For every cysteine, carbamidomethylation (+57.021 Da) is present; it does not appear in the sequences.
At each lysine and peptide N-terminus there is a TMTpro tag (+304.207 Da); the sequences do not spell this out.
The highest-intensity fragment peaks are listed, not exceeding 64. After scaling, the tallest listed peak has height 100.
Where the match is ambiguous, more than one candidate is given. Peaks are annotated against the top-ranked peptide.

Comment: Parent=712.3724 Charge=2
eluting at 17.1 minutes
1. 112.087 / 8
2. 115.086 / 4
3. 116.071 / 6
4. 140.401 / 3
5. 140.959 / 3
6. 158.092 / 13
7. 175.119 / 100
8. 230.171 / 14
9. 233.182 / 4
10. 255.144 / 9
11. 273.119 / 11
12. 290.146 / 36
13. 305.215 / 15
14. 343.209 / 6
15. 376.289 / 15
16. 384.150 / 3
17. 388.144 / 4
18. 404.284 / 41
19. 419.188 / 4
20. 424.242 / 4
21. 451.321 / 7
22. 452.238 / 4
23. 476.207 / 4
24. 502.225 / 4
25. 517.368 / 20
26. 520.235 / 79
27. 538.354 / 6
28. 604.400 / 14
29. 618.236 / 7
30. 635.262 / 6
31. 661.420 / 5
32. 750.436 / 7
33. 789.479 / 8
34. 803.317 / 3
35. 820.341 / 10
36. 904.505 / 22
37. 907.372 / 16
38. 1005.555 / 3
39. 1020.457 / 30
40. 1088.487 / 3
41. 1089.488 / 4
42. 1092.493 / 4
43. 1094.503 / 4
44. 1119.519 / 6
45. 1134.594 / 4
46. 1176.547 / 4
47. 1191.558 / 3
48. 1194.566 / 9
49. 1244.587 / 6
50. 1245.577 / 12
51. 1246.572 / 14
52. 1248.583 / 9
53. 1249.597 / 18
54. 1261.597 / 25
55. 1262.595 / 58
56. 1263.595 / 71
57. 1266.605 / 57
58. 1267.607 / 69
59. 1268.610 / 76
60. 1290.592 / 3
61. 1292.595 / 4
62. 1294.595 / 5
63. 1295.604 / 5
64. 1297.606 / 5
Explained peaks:
* 175.119 = y1
* 290.146 = y2
* 419.188 = y3
* 520.235 = y4
* 635.262 = y5
* 820.341 = y7
* 907.372 = y8
* 1020.457 = y9
* 404.284 = b1
* 517.368 = b2
* 604.400 = b3
* 661.420 = b4
* 789.479 = b5
* 904.505 = b6
* 1005.555 = b7
* 1134.594 = b8
* 158.092 = y1-NH3
* 273.119 = y2-NH3
* 502.225 = y4-H2O
* 618.236 = y5-NH3
* 803.317 = y7-NH3
* 376.289 = a1
* 388.144 = int. SGQD
* 112.087 = immonium R-NH3
* 305.215 = tag ion
ID: VLSGQDTEDR
Match confidence: very high
Competing matches: n/a
Modified residues: only the fixed ones; Share of listed intensity explained: 46%; Bond coverage: 9 of 9; Species: Homo sapiens

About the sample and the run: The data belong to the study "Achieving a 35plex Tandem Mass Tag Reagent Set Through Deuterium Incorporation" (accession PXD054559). Species: Homo sapiens. Experimental condition: material: cells. The protease here was trypsin. MS/MS fragmentation: HCD.